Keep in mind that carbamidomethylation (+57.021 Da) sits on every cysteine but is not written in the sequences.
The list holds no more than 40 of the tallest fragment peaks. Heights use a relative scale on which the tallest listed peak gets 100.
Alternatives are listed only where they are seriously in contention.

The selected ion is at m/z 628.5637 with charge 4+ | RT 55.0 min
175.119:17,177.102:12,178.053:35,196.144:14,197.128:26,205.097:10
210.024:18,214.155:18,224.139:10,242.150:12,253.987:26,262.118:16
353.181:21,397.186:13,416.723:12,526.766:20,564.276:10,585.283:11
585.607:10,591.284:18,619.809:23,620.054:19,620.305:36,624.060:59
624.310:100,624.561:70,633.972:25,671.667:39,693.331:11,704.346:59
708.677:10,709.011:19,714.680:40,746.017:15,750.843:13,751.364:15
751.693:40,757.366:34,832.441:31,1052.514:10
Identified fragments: 175.119 -> y(1); 591.284 -> y(13)³⁺; 633.972 -> y(14)³⁺; 671.667 -> y(15)³⁺; 714.680 -> y(16)³⁺; 757.366 -> y(17)³⁺; 242.150 -> b(2); 224.139 -> b(2)-H2O; 353.181 -> b(3)-NH3; 214.155 -> a(2); 624.060 -> prec-H2O⁴⁺; 624.310 -> prec-NH3⁴⁺; 624.561 -> prec-NH3⁴⁺ isotope
ID: QLQELQQQQEEEERQRQQR (strong)
Mods: none | Molecular formula: C100H167N37O39 | Theoretical neutral mass: 2510.2222 Da | Explained intensity: 46% | Backbone bonds with an ion: 6 of 18 | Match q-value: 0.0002 | Protein match: Nitric oxide-associated protein 1 (NOA1, Q8NC60) | Species: Homo sapiens | Observed mass: 2510.226 Da

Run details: Species listed for the study: Homo sapiens and Mus musculus. Peptides were produced with trypsin as the protease. Measured on Q Exactive.